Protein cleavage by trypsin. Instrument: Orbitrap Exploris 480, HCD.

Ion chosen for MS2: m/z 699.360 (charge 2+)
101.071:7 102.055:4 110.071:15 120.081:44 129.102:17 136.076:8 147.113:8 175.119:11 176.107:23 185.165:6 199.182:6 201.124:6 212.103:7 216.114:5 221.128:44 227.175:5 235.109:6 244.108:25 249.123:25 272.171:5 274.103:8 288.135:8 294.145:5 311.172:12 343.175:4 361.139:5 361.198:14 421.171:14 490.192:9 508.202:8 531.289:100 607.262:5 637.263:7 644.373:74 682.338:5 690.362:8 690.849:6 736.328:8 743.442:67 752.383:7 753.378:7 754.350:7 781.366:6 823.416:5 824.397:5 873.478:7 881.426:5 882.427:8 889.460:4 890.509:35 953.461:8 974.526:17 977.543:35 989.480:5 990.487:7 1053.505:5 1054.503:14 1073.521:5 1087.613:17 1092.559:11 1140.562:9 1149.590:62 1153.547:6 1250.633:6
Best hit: FTGDSFVLPSTAR
Certainty: 99%
PTMs: none
Formula: C63H96N16O20
Calculated monoisotopic mass: 1396.6987 Da
Matched intensity: 63%
Observed mass: 1396.705 Da
Ions assigned:
101.071 7 ?
102.055 4 ?
110.071 15 ?
120.081 44 immonium F
129.102 17 ?
136.076 8 ?
147.113 8 ?
175.119 11 y1
176.107 23 ?
185.165 6 ?
199.182 6 ?
201.124 6 ?
212.103 7 ?
216.114 5 ?
221.128 44 a2
227.175 5 ?
235.109 6 internal SF
244.108 25 ?
249.123 25 b2
272.171 5 ?
274.103 8 internal TGD
288.135 8 b3-H2O
294.145 5 ?
311.172 12 ?
343.175 4 ?
361.139 5 ?
361.198 14 ?
421.171 14 b4
490.192 9 b5-H2O
508.202 8 b5
531.289 100 y5
607.262 5 ?
637.263 7 b6-H2O
644.373 74 y6
682.338 5 ?
690.362 8 ?
690.849 6 p-NH3²⁺
736.328 8 b7-H2O
743.442 67 y7
752.383 7 ?
753.378 7 ?
754.350 7 ?
781.366 6 ?
823.416 5 ?
824.397 5 ?
873.478 7 y8-NH3
881.426 5 ?
882.427 8 ?
889.460 4 ?
890.509 35 y8
953.461 8 ?
974.526 17 ?
977.543 35 y9
989.480 5 ?
990.487 7 ?
1053.505 5 ?
1054.503 14 ?
1073.521 5 ?
1087.613 17 ?
1092.559 11 y10
1140.562 9 ?
1149.590 62 y11
1153.547 6 ?
1250.633 6 y12